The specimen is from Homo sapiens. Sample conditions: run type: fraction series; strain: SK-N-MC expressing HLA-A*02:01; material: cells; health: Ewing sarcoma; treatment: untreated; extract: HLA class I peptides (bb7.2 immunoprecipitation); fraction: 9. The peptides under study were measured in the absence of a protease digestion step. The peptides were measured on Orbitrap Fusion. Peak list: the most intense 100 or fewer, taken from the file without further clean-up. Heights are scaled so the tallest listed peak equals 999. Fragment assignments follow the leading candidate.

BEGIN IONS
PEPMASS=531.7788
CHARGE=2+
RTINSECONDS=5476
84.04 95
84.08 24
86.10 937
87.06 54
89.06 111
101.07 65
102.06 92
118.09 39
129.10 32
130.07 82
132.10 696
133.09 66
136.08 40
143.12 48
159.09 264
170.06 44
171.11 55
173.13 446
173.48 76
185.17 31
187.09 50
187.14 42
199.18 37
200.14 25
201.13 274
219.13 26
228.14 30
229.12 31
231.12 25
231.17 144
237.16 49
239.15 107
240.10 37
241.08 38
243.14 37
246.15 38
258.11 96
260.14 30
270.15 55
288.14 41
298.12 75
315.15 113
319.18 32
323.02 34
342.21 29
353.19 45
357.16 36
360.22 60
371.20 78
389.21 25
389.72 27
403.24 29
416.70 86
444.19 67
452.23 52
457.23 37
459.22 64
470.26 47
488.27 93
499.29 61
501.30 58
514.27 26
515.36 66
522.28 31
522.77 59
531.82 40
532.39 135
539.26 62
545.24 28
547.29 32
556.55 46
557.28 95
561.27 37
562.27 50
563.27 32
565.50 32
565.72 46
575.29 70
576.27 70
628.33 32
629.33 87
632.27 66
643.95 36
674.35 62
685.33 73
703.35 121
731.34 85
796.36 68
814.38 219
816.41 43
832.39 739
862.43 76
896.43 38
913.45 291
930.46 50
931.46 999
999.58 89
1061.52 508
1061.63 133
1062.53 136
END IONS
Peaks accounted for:
  931.46 b8
  86.10 Imm-L/I
  832.39 b7
  132.10 y1
  173.13 a2
  913.45 b8-H2O
  201.13 b2
  159.09 Imm-W
  814.38 b7-H2O
  231.17 y2
  703.35 b6
  315.15 internal-WQ
  258.11 internal-QE
  557.28 b5-H2O
  84.04 Imm-E-H2O
  488.27 y4
  102.06 Imm-E
  371.20 b4-H2O
  862.43 y7
  685.33 b6-H2O
  575.29 b5
  444.19 internal-WQE
  101.07 Imm-Q
  674.35 y5
  360.22 y3
  522.77 p-H2O^2+
  270.15 b3-H2O
  470.26 y4-H2O
  288.14 internal-TW
  240.10 internal-QE-H2O
  547.29 a5
  229.12 internal-EV
  260.14 internal-TW-CO
  342.21 y3-H2O
  389.21 b4
Top hit: SLSTWQEVL, 0.99
Theoretical neutral mass: 1061.5393 Da
Error: +3.5 ppm
Intensity explained: 63%
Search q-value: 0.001
Protein's organism: Homo sapiens
Measured neutral mass: 1061.543 Da
Stretches of unproven order: S1-L2, S3-T4